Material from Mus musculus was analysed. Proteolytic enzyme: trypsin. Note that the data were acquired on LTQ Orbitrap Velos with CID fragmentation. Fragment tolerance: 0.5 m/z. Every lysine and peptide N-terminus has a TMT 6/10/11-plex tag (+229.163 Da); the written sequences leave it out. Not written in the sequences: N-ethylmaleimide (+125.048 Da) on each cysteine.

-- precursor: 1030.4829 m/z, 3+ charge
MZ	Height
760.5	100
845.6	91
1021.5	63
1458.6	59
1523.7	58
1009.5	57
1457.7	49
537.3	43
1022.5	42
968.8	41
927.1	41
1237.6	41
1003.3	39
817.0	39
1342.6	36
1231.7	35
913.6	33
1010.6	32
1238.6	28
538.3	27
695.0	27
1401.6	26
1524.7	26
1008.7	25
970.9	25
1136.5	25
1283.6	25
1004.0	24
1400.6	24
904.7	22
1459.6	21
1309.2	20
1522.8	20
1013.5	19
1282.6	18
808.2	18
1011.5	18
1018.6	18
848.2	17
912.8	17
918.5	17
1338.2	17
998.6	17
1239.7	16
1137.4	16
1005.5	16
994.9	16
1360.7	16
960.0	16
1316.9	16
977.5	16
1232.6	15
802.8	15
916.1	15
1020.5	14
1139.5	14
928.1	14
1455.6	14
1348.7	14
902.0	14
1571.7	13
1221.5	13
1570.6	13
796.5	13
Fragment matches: [(760.5, "b_10++"), (845.6, "b_12++"), (1021.5, "y_8"), (1458.6, "b_22++"), (1457.7, "y_12"), (1022.5, "y_8 iso1"), (927.1, "b_13++"), (1237.6, "y_10"), (817.0, "b_11++"), (1238.6, "y_10 iso1"), (1401.6, "y_11 iso1"), (1136.5, "y_9"), (1400.6, "y_11"), (1137.4, "y_9 iso1"), (1316.9, "y_21++"), (977.5, "b_14++"), (1571.7, "y_13 iso1"), (1221.5, "b_18++"), (1570.6, "y_13"), (796.5, "y_6")]
Proposed peptides: {"LDWS(fo)HNFTNM(ox)LGYTDPQFTELMR": "65%", "LDWSHNFT(fo)NM(ox)LGYTDPQFTELMR": "15%", "other": "20%"}
Neutral mass: 3088.427 Da